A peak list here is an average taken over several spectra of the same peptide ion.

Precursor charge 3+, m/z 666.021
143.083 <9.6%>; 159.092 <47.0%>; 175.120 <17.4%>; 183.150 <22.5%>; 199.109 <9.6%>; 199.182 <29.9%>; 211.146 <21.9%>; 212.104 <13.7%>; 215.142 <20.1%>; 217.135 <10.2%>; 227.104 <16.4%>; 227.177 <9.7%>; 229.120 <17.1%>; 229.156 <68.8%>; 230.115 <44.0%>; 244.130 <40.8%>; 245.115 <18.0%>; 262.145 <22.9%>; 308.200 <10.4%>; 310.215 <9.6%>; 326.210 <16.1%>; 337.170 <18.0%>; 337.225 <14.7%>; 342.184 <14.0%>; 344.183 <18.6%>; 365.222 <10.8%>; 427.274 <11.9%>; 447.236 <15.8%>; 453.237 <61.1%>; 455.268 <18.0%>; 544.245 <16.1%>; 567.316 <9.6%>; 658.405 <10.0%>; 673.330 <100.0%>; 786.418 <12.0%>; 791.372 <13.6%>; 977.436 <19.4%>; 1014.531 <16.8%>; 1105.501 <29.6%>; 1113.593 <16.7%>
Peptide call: [Carbamyl]-VWVLGDAVVDLLPESQGR
Match confidence: 90%
Calculated monoisotopic mass: 1995.0425 Da | Share of listed intensity explained: 28% | Residues the ladder does not order: W2-V8, D10-L11, P13-E14, S15-G17
Identified fragments: 143.083 [b1], 159.092 [imm(W)], 175.120 [y1], 337.170 [y6^2], 447.236 [y4], 673.330 [y6], 786.418 [y7], 1014.531 [y9], 1113.593 [y10]

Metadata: Source organism: Escherichia coli. Spectra were acquired by HCD fragmentation.